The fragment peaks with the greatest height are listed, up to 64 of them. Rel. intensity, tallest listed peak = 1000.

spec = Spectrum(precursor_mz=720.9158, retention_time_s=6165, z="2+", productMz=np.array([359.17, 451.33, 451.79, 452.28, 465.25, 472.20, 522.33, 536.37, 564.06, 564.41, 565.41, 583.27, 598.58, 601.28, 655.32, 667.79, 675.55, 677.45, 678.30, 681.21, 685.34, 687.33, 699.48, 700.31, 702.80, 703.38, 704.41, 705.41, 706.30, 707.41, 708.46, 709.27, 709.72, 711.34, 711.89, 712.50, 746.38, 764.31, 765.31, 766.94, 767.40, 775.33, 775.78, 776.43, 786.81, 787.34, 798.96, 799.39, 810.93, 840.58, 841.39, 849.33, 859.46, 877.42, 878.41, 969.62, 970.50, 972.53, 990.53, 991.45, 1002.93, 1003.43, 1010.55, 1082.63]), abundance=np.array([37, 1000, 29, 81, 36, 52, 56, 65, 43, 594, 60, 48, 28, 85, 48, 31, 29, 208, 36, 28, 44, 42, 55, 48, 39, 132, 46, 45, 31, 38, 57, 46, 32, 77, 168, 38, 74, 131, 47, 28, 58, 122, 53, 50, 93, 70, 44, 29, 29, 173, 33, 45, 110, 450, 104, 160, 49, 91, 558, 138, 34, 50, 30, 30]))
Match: SGDVIEYLLK[+304.2071] (0.99)
Mods: a TMTpro tag on K10; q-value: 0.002; Protein's organism: Homo sapiens
Peak identities: 451.33 -> y1, 564.41 -> y2, 677.45 -> y3, 840.58 -> y4, 969.62 -> y5, 1082.63 -> y6, 359.17 -> b4, 472.20 -> b5, 601.28 -> b6, 764.31 -> b7, 877.42 -> b8, 990.53 -> b9, 583.27 -> b6-H2O, 746.38 -> b7-H2O, 859.46 -> b8-H2O, 972.53 -> b9-H2O, 711.89 -> p-H2O²⁺, 565.41 -> y2 M+1, 678.30 -> y3 M+1, 765.31 -> b7 M+1, 841.39 -> y4 M+1, 878.41 -> b8 M+1, 970.50 -> y5 M+1, 991.45 -> b9 M+1

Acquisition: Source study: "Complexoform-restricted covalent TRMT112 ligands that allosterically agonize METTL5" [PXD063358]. Origin (species): Homo sapiens. Sample details: strain: Ramos; material: cells; extract: streptavidin enrichment of probe-labelled proteins (protein-directed ABPP); method: TMT multiplex, MS3, Orbitrap; multiplexed conditions: DMSO or competitors FWG-1A, FWG-1B, FWG-2A, FWG-2B (50 µM, 3 h) followed by alkyne probes FWG-3A, FWG-3B, FWG-4A, FWG-4B (10 µM, 1 h); fraction: 06. Digestion enzyme: trypsin. The method of fragmentation was CID. Fragments were measured at unit resolution, so match them within 0.5 m/z.